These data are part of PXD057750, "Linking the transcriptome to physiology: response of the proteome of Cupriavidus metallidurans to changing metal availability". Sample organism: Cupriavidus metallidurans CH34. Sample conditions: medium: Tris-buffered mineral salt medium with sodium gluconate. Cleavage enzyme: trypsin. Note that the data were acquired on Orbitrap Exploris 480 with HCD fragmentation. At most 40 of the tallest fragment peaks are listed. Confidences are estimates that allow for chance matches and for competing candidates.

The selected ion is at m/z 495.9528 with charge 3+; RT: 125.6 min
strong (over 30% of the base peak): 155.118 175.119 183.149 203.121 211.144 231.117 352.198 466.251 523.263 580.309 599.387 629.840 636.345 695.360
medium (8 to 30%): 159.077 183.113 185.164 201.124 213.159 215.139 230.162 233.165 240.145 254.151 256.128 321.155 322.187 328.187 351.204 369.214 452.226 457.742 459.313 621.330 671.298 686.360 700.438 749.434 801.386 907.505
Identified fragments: 175.12 y1, 452.23 y3, 523.26 y4, 636.35 y5, 749.43 y6, 907.51 y8, 159.08 b2, 256.13 b3, 369.21 b4, 321.16 y2-NH3, 351.20 b4-H2O
Rank 1: SAPLPIGTLLANYR - 99%
Mods: none | Chemical formula: C68H112N18O19 | Precursor error: +1.0 ppm | Backbone bonds with an ion: 9 of 13 | From protein: Serine/threonine protein kinase (Rmet_0854, Q1LQ36) | Location: 12-25 | Organism: Cupriavidus metallidurans | Observed mass: 1484.837 Da | Order not shown by the fragments: S1-A2, P5-I6, G7-T8, N12-Y13